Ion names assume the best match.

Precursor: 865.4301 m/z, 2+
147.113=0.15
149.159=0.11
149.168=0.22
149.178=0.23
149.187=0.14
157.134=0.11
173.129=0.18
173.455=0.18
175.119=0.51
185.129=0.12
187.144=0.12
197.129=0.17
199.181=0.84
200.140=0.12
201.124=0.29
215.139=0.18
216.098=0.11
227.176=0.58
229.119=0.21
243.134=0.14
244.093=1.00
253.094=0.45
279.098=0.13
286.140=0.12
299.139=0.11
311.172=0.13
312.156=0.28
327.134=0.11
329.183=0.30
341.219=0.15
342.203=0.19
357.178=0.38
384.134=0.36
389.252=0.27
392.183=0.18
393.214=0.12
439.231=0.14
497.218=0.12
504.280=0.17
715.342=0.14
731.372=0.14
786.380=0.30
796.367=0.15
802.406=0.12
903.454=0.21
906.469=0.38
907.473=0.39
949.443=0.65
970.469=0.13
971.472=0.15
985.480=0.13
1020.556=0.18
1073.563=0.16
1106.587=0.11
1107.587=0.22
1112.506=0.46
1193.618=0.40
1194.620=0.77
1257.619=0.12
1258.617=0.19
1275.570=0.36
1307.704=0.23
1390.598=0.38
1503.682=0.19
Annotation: 175.119 [y1], 439.231 [y3], 715.342 [y5], 786.380 [y6], 949.443 [y7], 1112.506 [y8], 1275.570 [y9], 1390.598 [y10], 1503.682 [y11], 227.176 [b2], 199.181 [a2], 342.203 [internal-LLD], 392.183 [internal-LDY]
Candidate peptides:
1. LLLDYYYAFETYR [0.99]
PTMs: none; Calculated mass: 1728.8399 Da; Precursor mass error: +3.3 ppm; Matched intensity: 31%; Bonds covered: 9 of 12; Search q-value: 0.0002; From protein: Outer membrane efflux protein (tolC, D5REV9); Taxon: Fusobacterium nucleatum; Precursor neutral mass: 1728.846 Da; Order taken from the database: F9-E10, T11-Y12

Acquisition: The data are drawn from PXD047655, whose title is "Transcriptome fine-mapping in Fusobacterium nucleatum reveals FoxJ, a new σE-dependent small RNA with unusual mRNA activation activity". The sample is from Fusobacterium nucleatum subsp. nucleatum ATCC 23726. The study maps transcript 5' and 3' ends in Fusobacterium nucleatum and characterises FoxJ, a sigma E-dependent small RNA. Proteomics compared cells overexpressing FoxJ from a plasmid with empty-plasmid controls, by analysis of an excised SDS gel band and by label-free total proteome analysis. Proteins were digested with trypsin. Spectra from Orbitrap Fusion, fragmentation method HCD.